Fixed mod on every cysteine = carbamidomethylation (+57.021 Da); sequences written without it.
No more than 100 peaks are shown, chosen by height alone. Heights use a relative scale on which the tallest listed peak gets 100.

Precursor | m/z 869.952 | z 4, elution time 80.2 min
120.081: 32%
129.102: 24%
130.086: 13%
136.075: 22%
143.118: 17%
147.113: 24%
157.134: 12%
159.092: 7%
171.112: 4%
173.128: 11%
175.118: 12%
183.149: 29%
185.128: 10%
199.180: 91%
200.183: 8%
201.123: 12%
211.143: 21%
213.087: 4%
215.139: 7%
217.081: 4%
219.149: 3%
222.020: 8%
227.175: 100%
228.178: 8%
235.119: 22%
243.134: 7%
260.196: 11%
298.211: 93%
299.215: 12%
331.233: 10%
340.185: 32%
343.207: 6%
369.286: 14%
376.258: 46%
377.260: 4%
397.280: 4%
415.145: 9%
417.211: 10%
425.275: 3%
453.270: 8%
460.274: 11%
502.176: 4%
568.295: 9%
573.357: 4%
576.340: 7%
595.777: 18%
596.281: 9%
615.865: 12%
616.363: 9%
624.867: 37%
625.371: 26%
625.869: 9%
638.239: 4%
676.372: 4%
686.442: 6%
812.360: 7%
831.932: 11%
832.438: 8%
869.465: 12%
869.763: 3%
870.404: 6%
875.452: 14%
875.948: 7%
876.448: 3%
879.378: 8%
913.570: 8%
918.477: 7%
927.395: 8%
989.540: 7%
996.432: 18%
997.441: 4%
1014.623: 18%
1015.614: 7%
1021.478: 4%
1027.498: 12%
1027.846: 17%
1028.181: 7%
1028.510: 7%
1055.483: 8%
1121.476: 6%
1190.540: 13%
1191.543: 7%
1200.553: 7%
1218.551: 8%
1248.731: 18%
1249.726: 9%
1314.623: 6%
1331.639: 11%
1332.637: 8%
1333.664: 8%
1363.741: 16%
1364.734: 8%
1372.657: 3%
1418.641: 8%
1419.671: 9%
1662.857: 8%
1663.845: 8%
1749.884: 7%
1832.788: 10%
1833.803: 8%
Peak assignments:
- 147.11: y1
- 260.20: y2
- 331.23: y3
- 460.27: y4
- 573.36: y5
- 686.44: y6
- 913.57: y8
- 1014.62: y9
- 576.34: y10++
- 1248.73: y11
- 624.87: y11++
- 1363.74: y12
- 1662.86: y15
- 831.93: y15++
- 1749.88: y16
- 875.45: y16++
- 1314.62: y23++
- 1027.50: y27+++
- 227.18: b2
- 298.21: b3
- 397.28: b4
- 129.10: y1-H2O
- 130.09: y1-NH3
- 615.87: y11-H2O++
- 199.18: a2
- 369.29: a4
- 143.12: internal-AV-CO
- 157.13: internal-IA-CO
- 171.11: internal-AV
- 173.13: internal-IS-CO
- 183.15: internal-PL-CO
- 185.13: internal-IA
- 201.12: internal-IS
- 211.14: internal-PL
- 213.09: internal-DP
- 215.14: internal-LE-CO
- 235.12: internal-PH
- 243.13: internal-LE
- 340.19: internal-PLE
- 415.15: internal-PSDD
- 453.27: internal-PLEI
- 568.30: internal-PLEID
- 676.37: internal-PHTNLL
- 136.08: immonium Y
- 200.18: a2 13C
- 228.18: b2 13C
- 299.22: b3 13C
- 616.36: y11-H2O++ 13C
- 625.37: y11++ 13C
- 625.87: y11++ 13C2
- 832.44: y15++ 13C
- 875.95: y16++ 13C
- 876.45: y16++ 13C2
- 1249.73: y11 13C
- 1364.73: y12 13C
What it could be: {"LIAVPLEIDEDDKYISPSDDPHTNLLIEAIK": "99%"}
Chemical formula: C156H250N36O53
Share of listed intensity explained: 69%
Bonds covered: 17 of 30
Source protein: Intraflagellar transport protein 88 homolog (Ift88, Q61371)
Protein positions: 330-360
Taxon: Mus musculus

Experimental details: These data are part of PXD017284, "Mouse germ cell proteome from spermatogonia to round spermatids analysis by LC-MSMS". Sample species: Mus musculus. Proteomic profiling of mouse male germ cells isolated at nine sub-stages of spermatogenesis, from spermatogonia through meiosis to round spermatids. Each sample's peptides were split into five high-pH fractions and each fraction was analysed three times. Recorded for this sample: material: male germ cells; fraction: fraction 3. Digestion of the proteins employed trypsin. Measured on Q Exactive HF (HCD).